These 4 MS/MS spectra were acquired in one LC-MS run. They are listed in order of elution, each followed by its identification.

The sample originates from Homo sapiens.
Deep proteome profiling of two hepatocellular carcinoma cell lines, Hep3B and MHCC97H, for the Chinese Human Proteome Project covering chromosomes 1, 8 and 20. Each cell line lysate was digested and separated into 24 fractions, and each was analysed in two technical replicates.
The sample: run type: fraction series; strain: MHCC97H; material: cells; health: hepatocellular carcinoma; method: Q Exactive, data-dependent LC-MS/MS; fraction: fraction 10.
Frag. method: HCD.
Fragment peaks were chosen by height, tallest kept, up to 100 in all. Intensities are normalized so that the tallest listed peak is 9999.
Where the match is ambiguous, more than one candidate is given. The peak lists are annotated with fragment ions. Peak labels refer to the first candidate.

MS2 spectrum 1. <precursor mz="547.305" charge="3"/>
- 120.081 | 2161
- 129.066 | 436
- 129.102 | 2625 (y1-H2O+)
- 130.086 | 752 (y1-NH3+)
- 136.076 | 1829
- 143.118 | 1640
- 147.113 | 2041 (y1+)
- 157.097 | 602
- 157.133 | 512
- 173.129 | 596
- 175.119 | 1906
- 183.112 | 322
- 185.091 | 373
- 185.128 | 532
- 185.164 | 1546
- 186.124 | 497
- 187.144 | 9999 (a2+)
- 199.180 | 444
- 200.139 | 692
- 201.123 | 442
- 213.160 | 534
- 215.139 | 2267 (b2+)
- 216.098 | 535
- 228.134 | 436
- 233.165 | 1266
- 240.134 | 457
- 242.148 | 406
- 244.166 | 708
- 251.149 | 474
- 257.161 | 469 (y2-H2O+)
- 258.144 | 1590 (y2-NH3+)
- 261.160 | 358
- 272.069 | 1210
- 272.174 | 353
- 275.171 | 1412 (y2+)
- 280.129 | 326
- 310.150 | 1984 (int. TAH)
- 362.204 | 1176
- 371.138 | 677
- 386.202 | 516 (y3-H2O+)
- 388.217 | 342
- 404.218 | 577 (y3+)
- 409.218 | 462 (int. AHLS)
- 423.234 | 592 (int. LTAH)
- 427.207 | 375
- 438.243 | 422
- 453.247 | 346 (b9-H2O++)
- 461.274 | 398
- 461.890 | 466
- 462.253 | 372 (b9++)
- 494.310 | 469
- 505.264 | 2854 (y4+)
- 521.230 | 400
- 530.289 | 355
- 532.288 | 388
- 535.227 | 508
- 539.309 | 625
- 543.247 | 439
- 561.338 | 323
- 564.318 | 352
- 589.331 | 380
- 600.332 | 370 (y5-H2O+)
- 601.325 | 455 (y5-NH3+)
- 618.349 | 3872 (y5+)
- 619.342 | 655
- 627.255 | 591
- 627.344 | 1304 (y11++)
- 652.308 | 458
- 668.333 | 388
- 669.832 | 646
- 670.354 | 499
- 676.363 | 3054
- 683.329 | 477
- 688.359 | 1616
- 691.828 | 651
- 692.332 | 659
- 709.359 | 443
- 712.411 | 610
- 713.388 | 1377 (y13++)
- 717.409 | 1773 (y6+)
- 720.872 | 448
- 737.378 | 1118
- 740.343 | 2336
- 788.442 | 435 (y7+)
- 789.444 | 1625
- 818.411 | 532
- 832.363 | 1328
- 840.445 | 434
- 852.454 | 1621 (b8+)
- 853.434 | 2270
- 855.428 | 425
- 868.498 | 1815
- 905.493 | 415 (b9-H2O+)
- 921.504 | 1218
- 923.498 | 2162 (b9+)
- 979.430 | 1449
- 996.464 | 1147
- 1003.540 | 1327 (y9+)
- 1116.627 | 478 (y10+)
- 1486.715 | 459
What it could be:
* TLTAHLSQAVLTEQK (very strong, 99%)
Cleavages seen: 11 of 14
From protein: Nuclear pore complex protein Nup205 (NUP205, Q92621)
Protein's organism: Homo sapiens
Stretches of unproven order: T1-L2, T3-A4, S7-Q8

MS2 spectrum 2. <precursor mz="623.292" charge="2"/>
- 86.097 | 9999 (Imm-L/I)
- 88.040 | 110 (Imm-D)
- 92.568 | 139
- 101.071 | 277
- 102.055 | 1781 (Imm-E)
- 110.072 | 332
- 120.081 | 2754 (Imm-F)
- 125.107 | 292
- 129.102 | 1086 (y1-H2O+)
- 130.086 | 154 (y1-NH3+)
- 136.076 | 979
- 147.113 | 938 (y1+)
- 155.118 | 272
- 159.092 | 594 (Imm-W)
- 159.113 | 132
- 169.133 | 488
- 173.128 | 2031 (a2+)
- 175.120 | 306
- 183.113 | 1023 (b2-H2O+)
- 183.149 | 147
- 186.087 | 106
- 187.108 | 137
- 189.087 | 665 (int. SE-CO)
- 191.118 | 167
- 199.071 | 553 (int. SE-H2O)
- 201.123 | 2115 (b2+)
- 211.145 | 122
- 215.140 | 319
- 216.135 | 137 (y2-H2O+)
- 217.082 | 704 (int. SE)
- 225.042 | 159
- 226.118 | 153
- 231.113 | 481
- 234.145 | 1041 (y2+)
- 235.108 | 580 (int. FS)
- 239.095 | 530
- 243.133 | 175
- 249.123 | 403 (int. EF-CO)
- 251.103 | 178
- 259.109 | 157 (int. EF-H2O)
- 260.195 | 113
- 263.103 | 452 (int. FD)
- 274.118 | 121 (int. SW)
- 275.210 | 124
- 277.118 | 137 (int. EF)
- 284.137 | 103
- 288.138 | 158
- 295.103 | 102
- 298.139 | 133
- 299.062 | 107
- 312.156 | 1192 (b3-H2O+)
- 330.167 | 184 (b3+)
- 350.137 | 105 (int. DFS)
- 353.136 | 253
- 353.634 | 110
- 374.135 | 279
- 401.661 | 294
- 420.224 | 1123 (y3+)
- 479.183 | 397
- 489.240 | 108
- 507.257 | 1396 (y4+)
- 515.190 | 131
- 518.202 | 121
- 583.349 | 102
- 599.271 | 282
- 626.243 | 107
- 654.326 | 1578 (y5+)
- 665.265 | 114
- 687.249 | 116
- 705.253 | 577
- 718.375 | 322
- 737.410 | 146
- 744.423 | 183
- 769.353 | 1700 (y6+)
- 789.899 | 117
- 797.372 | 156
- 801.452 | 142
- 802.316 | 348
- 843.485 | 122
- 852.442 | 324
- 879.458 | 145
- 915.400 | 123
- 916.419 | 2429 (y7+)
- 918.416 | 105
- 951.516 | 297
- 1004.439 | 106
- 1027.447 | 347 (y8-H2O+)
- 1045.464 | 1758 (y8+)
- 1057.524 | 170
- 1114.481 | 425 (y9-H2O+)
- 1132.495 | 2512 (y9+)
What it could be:
* LSEFDFSWSK (very strong, 99%)
Cleavages seen: 9 of 9
From protein: ATP-dependent RNA helicase DDX18 (DDX18, Q9NVP1)
Protein's organism: Homo sapiens
Stretches of unproven order: none

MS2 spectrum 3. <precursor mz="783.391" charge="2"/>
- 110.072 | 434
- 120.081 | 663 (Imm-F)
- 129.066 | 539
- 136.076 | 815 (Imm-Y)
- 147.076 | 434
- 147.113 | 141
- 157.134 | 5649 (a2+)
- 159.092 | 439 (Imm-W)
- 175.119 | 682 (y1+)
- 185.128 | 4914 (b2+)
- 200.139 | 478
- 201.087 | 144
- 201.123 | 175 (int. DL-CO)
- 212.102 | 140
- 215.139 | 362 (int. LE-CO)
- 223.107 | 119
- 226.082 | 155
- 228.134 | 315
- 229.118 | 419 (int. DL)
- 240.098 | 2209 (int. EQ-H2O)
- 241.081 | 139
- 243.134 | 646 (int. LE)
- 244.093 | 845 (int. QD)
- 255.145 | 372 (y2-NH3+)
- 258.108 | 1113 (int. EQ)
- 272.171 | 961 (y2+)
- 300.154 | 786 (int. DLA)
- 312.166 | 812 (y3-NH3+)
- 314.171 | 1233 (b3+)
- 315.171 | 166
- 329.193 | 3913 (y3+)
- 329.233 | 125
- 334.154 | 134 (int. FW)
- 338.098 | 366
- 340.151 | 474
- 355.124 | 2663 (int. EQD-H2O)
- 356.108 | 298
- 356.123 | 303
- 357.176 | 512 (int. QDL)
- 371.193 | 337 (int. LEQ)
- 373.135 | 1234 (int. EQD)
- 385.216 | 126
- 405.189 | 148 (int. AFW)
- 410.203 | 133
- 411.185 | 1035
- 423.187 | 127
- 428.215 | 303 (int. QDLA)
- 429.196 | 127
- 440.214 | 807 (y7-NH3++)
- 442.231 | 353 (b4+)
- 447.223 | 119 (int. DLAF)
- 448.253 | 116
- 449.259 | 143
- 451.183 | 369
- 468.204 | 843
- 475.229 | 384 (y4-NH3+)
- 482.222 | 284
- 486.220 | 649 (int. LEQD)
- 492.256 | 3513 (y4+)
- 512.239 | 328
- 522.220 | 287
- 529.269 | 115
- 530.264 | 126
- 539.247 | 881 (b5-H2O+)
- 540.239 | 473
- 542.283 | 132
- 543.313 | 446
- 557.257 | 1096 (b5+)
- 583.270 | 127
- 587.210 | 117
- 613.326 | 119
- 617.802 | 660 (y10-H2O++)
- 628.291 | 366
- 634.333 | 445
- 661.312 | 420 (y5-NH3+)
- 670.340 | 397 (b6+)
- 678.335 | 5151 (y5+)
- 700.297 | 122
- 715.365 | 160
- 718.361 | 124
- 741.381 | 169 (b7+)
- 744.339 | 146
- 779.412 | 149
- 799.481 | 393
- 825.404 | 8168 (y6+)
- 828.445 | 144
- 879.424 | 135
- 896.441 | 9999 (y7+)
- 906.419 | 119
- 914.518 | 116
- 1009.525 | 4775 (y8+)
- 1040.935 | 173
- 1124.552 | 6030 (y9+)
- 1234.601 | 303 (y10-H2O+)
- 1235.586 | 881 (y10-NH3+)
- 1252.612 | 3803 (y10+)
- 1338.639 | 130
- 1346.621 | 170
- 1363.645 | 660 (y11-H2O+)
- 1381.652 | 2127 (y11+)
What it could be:
* ALEQDLAFWYGPR (very strong, 99%)
Cleavages seen: 11 of 12
From protein: Heme oxygenase 1 (HMOX1, P09601)
Protein's organism: Homo sapiens
Stretches of unproven order: A1-L2

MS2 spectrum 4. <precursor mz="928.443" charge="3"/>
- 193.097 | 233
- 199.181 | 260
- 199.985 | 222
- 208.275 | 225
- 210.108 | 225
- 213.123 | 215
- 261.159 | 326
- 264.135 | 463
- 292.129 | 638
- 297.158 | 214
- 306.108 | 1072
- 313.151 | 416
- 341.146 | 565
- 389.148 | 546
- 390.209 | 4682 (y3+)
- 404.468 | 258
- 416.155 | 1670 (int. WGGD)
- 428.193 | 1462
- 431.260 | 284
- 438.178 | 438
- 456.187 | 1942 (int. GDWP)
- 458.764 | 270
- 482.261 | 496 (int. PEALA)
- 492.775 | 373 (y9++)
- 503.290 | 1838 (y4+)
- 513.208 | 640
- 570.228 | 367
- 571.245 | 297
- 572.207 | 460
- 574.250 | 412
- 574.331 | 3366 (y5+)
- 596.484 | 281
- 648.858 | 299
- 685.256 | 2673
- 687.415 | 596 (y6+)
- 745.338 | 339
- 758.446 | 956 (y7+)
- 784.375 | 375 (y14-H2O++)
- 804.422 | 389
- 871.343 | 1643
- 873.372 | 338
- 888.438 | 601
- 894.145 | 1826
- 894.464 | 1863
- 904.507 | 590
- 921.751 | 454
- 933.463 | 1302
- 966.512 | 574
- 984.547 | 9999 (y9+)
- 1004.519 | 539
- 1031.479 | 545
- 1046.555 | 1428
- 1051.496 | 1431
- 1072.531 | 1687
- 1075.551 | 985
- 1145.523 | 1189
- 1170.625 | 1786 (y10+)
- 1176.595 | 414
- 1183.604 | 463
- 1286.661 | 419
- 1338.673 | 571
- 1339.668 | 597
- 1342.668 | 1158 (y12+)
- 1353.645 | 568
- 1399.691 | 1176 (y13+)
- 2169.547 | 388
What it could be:
* FM[Oxidation]NFDLKQGTWGGDWPEALAISQR (strong, 90%)
Cleavages seen: 9 of 23
From protein: IgG receptor FcRn large subunit p51 (FCGRT, P55899)
Protein's organism: Homo sapiens
Stretches of unproven order: F1-W11, G13-D14, P16-E17, S22-R24